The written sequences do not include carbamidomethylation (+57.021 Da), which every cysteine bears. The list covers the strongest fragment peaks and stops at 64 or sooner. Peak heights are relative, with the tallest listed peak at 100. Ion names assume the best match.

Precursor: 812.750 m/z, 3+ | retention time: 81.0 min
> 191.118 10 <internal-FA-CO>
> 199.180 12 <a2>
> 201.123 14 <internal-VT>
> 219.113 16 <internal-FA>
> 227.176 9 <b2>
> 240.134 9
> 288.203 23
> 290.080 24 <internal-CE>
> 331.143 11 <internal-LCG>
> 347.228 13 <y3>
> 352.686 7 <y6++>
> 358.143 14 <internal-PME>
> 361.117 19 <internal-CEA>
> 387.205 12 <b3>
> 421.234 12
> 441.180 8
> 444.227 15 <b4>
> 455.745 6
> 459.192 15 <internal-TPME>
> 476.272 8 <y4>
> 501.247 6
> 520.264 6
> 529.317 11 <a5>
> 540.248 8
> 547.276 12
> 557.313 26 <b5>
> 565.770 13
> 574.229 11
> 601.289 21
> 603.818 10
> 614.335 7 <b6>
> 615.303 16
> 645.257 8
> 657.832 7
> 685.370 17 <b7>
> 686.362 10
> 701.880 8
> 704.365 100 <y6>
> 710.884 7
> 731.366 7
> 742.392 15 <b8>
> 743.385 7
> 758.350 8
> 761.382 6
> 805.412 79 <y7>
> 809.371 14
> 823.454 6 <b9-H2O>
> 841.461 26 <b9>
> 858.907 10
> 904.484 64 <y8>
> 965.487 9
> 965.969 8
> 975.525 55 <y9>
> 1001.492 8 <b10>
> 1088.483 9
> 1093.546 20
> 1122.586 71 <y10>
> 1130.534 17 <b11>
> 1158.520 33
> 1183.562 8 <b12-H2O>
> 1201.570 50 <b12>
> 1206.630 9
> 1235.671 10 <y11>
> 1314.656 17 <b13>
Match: LLCGLGAGVCEAIFAVTPMETVK
P(correct): 0.99
Theoretical neutral mass: 2435.2263 Da; Share of listed intensity explained: 70%; Protein match: Citrate transport protein (PSYICH_LOCUS4756, A0A9P0CRV4); Protein positions: 132-154; Observed mass: 2435.228 Da
Looks chimeric with: DIMQNHLLQILTLVAMEKPASCQPDDIR, 4+, precursor 813.17. Ions: y2 288.203, b8 965.487, b9 1093.546, y10 1158.520, b10 1206.630

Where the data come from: organism=Psylliodes chrysocephalus. Experimental condition: material: whole body, adult females (pool of 4). Protein digestion was performed with trypsin. Fragmentation by HCD; spectra measured on Q Exactive.